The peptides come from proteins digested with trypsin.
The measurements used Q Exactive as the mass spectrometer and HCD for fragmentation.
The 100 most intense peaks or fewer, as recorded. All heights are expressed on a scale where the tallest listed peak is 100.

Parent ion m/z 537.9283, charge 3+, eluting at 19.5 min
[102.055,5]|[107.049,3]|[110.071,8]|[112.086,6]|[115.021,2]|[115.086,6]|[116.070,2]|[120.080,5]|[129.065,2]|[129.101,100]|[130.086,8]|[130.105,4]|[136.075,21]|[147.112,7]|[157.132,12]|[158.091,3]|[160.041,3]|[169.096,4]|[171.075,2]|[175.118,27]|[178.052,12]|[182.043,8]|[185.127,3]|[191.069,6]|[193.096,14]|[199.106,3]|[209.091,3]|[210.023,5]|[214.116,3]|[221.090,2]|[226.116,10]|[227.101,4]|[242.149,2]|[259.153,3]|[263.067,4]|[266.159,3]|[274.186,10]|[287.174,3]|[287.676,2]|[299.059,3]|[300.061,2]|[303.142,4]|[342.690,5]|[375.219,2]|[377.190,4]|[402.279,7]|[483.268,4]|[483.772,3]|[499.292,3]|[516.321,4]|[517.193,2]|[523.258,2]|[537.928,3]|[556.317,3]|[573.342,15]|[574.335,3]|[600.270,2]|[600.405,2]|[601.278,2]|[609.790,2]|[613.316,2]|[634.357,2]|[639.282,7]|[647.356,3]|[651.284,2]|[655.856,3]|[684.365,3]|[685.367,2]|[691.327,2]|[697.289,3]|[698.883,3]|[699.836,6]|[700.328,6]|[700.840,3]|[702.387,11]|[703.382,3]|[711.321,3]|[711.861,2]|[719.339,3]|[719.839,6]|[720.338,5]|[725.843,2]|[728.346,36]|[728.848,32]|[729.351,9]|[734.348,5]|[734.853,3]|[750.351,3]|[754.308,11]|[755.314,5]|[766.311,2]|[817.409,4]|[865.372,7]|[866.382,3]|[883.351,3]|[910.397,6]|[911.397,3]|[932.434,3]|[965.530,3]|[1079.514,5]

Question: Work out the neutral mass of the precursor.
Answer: Using (m/z − 1.00728) × 3, the mass is 1610.763 Da.

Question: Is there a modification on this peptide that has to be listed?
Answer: Yep: carbamidomethylation on the N-terminus.

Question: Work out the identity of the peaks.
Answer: 175.118 y1 +R, 274.186 y2 +V, 402.279 y3 +K, 516.321 y4 +N, 573.342 y5 +G, 287.174 y5^2, 702.387 y6 +E, 817.409 y7 +D, 932.434 y8 +D, 699.836 y11^2 +YRF, 728.346 y12^2 +G, 214.116 b2 +[+57.0215]-VG, 910.397 b7, 719.339 b12^2, 158.091 y1-17, 499.292 y4-17, 556.317 y5-17, 342.690 y6-18^2, 609.790 y10-17^2, 691.327 y11-17^2, 719.839 y12-17^2, 129.101 a1, 537.928 p^3, 193.096 int(GY-28), 221.090 int(GY), 377.190 int(GYR), 102.055 imm(E), 112.086 imm(R-17), 120.080 imm(F), 136.075 imm(Y), 130.105 a1 iso1, 287.676 y5^2 iso1, 720.338 y12-17^2 iso1, 728.848 y12^2 iso1, 729.351 y12^2 iso2, 911.397 b7 iso1

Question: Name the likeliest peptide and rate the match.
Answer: [+57.0215]-VGYRFDDEGNKVR
Confidence: probable

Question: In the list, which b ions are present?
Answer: b2, b7 and b12.